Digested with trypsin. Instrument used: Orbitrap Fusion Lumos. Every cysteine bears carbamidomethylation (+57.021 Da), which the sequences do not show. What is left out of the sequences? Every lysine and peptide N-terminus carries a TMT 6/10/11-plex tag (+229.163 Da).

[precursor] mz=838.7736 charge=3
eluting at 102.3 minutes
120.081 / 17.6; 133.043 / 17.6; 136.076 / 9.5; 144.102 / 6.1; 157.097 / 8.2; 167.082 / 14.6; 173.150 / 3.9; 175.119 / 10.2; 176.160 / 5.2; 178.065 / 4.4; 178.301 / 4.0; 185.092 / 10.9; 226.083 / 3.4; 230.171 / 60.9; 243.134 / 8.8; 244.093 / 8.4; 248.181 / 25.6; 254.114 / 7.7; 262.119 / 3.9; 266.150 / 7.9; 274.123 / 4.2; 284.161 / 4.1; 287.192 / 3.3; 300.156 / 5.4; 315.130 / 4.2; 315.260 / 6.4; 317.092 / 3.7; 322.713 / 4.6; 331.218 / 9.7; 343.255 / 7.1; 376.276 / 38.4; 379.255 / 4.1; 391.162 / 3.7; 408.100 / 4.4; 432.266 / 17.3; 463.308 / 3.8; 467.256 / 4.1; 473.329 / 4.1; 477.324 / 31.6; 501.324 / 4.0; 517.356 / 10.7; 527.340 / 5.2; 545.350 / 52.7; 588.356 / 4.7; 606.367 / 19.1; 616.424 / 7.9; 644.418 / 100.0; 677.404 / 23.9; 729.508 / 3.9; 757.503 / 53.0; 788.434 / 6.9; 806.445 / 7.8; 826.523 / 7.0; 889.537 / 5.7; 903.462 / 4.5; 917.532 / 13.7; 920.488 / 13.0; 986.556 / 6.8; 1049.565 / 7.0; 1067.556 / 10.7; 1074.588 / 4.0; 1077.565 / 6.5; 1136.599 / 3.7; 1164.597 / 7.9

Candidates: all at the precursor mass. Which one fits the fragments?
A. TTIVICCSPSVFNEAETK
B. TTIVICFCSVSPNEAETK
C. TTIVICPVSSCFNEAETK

TTIVICCSPSVFNEAETK, listed as A.

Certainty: 99%
Annotation:
ion	m/z
imm. F	120.081
imm. C(cam)	133.043
int. SP-CO	157.097
int. SP-H2O	167.082
int. SP	185.092
int. NE-H2O	226.083
whole tag	230.171
int. NE	244.093
int. FN	262.119
int. PSV-H2O	266.150
int. IC	274.123
int. PSV	284.161
int. NEA	315.130
b1	331.218
y1	376.276
int. FNE	391.162
int. CCS	408.100
b2	432.266
y2	477.324
a3	517.356
b3-H2O	527.340
b3	545.350
y3-H2O	588.356
y3	606.367
a4	616.424
b4	644.418
y4	677.404
a5	729.508
b5	757.503
y5-H2O	788.434
y5	806.445
a6	889.537
y6-NH3	903.462
b6	917.532
y6	920.488
a7	1049.565
y7	1067.556
b7	1077.565
a8	1136.599
b8	1164.597